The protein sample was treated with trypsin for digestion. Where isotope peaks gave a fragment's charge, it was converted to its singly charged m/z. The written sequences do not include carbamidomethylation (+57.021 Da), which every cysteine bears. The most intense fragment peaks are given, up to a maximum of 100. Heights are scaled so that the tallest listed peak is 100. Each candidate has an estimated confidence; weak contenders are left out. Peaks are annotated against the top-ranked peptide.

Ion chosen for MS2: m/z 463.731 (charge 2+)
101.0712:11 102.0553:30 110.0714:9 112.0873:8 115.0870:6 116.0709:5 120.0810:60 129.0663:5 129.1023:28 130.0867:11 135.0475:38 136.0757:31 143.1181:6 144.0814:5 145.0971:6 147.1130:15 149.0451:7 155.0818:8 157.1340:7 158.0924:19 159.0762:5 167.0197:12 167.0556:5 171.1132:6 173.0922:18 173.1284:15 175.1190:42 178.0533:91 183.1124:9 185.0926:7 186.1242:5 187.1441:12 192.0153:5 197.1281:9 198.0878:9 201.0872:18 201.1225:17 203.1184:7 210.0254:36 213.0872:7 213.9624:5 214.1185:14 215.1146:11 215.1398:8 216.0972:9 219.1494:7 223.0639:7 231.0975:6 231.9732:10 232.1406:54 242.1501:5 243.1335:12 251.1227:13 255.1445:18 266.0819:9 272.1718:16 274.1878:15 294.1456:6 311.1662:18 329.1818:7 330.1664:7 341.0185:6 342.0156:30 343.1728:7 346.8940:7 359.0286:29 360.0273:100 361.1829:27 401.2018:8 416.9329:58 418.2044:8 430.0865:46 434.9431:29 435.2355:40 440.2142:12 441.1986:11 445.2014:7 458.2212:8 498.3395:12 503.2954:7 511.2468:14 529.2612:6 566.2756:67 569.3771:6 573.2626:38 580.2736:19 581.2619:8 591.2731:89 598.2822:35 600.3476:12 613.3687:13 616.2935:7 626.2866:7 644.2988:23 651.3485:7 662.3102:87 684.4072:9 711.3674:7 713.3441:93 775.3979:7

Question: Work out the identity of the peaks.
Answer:
175.1190 y1+ +R
272.1718 y2+ +P
435.2355 y3+ +Y
566.2756 y4+ +M
713.3441 y5+ +F
214.1185 b3+ +GGV
361.1829 b4+ +F
158.0924 y1-NH3+
255.1445 y2-NH3+
418.2044 y3-NH3+
343.1728 b4-H2O+
186.1242 a3+
112.0873 imm R-NH3
120.0810 imm F
136.0757 imm Y

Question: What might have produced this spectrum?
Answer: GGVFMYPR (confidence 95%)

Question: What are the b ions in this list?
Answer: b3 and b4.

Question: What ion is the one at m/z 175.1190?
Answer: m/z: 175.1190 | Ion: y1+ | Description: the last residue (R), charge 1+